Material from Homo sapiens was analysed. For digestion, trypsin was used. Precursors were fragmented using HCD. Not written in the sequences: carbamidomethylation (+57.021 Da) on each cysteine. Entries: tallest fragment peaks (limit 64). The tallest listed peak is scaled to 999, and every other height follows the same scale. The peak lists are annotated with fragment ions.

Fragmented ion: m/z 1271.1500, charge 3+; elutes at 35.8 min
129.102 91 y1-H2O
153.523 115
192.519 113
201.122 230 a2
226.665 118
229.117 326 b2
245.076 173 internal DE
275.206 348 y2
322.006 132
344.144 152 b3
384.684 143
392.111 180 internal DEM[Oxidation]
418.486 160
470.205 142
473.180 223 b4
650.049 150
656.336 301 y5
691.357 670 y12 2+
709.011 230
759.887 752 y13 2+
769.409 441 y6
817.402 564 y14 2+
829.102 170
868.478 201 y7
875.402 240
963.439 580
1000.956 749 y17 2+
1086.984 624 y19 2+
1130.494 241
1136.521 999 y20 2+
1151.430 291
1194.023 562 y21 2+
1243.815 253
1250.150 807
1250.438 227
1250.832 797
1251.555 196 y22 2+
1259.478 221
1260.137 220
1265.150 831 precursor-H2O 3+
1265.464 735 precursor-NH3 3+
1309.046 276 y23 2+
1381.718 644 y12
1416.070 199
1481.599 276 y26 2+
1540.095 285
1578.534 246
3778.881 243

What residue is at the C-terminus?
Lysine, K.

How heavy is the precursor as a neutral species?
Result 3810.428 Da; calc: (m/z − 1.00728) × 3.

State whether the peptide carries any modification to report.
Yes. Modification list: oxidation on M5.

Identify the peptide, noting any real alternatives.
DLDEM[Oxidation]DDDDDDDDVGDHDDDHPGMEVVLHEDKK
Probability correct: 0.99

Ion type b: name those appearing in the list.
b2, b3 and b4.

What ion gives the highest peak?
m/z 1136.521 is due to y20 2+, that is, the last 20 residues (VGDHDDDHPGMEVVLHEDKK), charge 2+.

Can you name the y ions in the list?
y2, y5, y6, y7, y12, y13, y14, y17, y19, y20, y21, y22, y23 and y26.

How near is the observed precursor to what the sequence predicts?
Since the calculated m/z is 1271.1586, the error works out to -6.8 ppm.